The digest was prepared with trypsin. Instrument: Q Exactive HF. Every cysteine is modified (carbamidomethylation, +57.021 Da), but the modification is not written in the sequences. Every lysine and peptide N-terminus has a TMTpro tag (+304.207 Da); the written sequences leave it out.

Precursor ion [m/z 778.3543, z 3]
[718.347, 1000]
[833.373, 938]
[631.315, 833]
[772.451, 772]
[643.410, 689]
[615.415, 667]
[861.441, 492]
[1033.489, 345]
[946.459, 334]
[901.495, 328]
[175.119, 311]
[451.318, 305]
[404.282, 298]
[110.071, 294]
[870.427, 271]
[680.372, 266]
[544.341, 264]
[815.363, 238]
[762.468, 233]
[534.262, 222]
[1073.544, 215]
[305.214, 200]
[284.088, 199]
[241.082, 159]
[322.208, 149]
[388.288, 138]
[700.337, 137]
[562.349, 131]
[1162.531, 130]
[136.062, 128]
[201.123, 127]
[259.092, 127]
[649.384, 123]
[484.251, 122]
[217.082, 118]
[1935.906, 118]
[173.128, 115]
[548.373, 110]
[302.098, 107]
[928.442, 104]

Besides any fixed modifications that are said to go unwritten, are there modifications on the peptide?
Yes, the peptide has phosphorylation on S3.

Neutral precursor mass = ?
With 1.00728 as the proton mass, (m/z − 1.00728) × 3 = 2332.041 Da.

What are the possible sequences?
VAS[Phospho]VEEGDESLDSPGSQSR
Match confidence: 99%

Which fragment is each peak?
173.13 is internal-SL-28, 175.12 is y1, 201.12 is internal-SL, 217.08 is internal-ES, 241.08 is internal-EE-18, 259.09 is internal-EE, 284.09 is internal-EGD-18, 302.10 is internal-EGD, 305.21 is cleaved tag, 404.28 is b1, 534.26 is y5, 544.34 is b3-98, 631.32 is y6, 643.41 is b4-98, 700.34 is y7-18, 718.35 is y7, 772.45 is b5-98, 815.36 is y8-18, 833.37 is y8, 870.43 is b5, 901.50 is b6-98, 928.44 is y9-18, 946.46 is y9, 1033.49 is y10, 1073.54 is b8-98, 1162.53 is y11

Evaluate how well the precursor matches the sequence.
Using the theoretical m/z of 778.3537, one obtains an error of +0.8 ppm.

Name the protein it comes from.
Phosphoinositide phospholipase C (Plch2, A0A8I6GLE1), residues 743 to 761.

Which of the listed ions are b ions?
b1 and b5.

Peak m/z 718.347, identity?
The ion observed at m/z 718.347 is y7. It represents the last 7 residues (SPGSQSR), charge 1+.